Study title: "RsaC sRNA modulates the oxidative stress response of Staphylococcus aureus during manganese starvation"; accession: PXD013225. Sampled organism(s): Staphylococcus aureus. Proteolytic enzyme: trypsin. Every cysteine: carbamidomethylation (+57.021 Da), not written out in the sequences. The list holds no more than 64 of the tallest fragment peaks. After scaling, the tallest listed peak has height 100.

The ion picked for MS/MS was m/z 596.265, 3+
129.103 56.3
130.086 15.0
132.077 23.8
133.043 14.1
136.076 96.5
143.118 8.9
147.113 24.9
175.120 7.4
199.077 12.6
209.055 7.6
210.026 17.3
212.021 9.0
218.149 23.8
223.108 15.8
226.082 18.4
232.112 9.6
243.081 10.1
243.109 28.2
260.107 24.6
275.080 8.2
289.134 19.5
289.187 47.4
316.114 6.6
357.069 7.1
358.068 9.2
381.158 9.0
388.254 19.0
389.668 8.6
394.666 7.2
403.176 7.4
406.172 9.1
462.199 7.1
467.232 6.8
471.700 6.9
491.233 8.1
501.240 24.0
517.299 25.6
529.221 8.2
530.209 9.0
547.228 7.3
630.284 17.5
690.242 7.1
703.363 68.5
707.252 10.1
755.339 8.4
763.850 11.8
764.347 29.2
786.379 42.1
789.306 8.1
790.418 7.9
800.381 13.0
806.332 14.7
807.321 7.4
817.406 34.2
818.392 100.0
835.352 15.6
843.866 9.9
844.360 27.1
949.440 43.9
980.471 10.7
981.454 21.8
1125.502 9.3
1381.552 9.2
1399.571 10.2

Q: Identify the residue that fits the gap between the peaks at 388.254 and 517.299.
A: The separation is 129.045, consistent with glutamate (E) at residue mass 129.043.

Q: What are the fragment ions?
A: 147.11 -> y1 +K | 218.15 -> y2 +A | 289.19 -> y3 +A | 388.25 -> y4 +V | 517.30 -> y5 +E | 703.36 -> y7 +GE | 818.39 -> y8 +N[+0.9840] | 981.45 -> y9 +Y | 491.23 -> y9 2+ | 1125.50 -> y11 +GS | 1399.57 -> y13 +NC | 764.35 -> y14 2+ +K | 844.36 -> y15 2+ +C | 260.11 -> b2 +VC | 806.33 -> b7 | 129.10 -> y1-H2O | 130.09 -> y1-NH3 | 800.38 -> y8-H2O | 1381.55 -> y13-H2O | 755.34 -> y14-H2O 2+ | 835.35 -> y15-H2O 2+ | 243.11 -> b4-NH3 2+ | 789.31 -> b7-NH3 | 394.67 -> b7-H2O 2+ | 232.11 -> a2 | 275.08 -> internal NC | 289.13 -> internal CK | 316.11 -> internal GEE | 403.18 -> internal CKN | 133.04 -> immonium C(cam) | 136.08 -> immonium Y

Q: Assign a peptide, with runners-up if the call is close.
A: {"VCKNCGSYN[+0.9840]GEEVAAK": "95%"}

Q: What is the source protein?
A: Large ribosomal subunit protein bL32 (rpmF, P66209), residues 42 to 57.

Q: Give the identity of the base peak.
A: Peak at m/z 818.392, assigned y8: the last 8 residues (NGEEVAAK), charge 1+.

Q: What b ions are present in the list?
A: b2 and b7.